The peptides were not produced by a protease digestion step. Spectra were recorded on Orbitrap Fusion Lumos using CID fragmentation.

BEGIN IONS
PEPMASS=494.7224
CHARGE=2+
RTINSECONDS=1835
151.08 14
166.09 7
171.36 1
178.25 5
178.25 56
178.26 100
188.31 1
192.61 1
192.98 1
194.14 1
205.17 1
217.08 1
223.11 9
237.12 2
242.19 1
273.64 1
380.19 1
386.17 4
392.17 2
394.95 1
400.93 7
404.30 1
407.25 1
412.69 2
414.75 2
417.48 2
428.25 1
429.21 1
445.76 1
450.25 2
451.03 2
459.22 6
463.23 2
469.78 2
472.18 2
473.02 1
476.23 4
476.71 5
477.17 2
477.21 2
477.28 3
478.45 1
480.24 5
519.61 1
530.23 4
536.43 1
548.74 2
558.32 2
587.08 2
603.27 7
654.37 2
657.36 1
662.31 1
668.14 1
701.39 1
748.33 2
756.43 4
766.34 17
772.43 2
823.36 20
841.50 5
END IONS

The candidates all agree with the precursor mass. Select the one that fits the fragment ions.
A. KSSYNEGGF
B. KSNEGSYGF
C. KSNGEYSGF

Candidate B.

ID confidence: very high, 99%
Assignments:
* 166.09 = y1
* 223.11 = y2
* 386.17 = y3
* 459.22 = b4
* 530.23 = y5
* 603.27 = b6
* 748.33 = b7-H2O
* 766.34 = b7
* 823.36 = b8